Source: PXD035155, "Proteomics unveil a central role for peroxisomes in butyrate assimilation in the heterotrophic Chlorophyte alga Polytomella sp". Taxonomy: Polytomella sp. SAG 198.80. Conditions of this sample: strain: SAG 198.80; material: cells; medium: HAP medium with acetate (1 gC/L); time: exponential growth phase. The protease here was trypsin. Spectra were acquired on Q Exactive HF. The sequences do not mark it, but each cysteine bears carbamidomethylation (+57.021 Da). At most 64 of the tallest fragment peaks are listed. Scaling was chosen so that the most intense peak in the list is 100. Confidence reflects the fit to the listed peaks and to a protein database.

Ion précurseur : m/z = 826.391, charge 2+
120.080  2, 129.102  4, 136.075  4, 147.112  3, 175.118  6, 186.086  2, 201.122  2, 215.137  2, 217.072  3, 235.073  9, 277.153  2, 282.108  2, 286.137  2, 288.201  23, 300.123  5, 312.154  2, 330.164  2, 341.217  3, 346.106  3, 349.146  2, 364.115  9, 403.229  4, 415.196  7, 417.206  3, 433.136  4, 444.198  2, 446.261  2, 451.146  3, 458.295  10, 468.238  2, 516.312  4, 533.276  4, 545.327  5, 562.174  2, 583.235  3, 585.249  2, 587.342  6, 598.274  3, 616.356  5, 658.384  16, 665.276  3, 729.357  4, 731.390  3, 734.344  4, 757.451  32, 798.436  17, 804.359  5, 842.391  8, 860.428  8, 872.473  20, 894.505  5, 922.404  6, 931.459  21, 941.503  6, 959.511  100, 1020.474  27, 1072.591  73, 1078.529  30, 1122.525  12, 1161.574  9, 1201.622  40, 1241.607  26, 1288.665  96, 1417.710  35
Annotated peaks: 175.12 y1, 288.20 y2, 403.23 y3, 516.31 y4, 587.34 y5, 658.38 y6, 757.45 y7, 872.47 y8, 959.51 y9, 1072.59 y10, 1288.67 y12, 1417.71 y13, 235.07 b2, 364.12 b3, 451.15 b4, 941.50 y9-H2O, 346.11 b3-H2O, 433.14 b4-H2O, 562.17 b5-H2O, 201.12 internal LS, 286.14 internal DVA, 312.15 internal SEL-H2O, 330.16 internal SEL
Plausible peptides: {"M[Oxidation]SESELSDVAALDLR": "99%"}
Modifications: oxidation on M1 | Share of listed intensity explained: 60% | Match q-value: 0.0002 | Precursor neutral mass: 1650.767 Da